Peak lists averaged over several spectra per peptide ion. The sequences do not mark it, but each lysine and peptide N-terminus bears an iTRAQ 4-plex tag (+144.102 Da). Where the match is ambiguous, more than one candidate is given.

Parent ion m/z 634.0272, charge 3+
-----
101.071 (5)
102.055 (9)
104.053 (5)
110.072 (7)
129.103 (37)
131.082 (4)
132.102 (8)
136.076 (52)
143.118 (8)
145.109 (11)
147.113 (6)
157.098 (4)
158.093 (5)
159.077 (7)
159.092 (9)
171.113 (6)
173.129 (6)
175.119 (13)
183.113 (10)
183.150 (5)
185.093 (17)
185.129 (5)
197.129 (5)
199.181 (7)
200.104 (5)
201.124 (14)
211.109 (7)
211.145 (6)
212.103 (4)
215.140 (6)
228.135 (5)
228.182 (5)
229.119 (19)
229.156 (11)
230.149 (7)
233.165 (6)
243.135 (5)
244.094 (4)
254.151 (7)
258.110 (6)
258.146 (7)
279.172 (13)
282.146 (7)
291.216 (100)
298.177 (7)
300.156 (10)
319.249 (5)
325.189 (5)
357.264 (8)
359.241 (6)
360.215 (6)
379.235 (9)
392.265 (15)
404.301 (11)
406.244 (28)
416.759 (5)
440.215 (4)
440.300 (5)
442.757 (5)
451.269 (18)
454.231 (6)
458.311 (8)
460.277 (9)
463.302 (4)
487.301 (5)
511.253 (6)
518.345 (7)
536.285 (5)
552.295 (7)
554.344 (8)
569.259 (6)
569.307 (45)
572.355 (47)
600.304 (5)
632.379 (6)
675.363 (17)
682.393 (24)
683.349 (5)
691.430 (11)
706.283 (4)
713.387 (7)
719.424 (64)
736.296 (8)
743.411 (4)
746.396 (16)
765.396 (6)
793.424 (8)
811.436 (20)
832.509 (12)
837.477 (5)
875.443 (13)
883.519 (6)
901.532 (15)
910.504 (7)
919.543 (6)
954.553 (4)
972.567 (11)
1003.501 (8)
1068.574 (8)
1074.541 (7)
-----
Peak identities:
291.216 y1+ +K
406.244 y2+ +D
569.307 y3+ +Y
682.393 y4+ +L
811.436 y5+ +E
910.504 y6+ +V
1068.574 y8+ +SA
357.264 b2+ +LV
458.311 b3+ +T
572.355 b4+ +N
719.424 b5+ +F
832.509 b6+ +I
919.543 b7+ +S
793.424 y5-H2O+
440.300 b3-H2O+
554.344 b4-H2O+
901.532 b7-H2O+
972.567 b8-H2O+
691.430 a5+
131.082 internal SA-CO
143.118 internal AV-CO
159.077 internal SA
171.113 internal AV
173.129 internal VT-CO
183.113 internal VT-H2O
201.124 internal VT
211.109 internal VE-H2O
215.140 internal EL-CO
229.119 internal VE
243.135 internal EL
258.146 internal SAV
282.146 internal AVE-H2O
300.156 internal AVE
102.055 imm. E
136.076 imm. Y
145.109 whole tag
Top candidate: LVTNFISAVELYDK
Confidence: confident, 99%
PTMs: only the fixed ones
Elemental formula: C83[13C]6H142N18[15N]2O25
Calculated mass: 1899.0597 Da
Order not shown by the fragments: L1-V2

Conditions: The sample derives from Plasmodium falciparum. Fragmentation mode: HCD.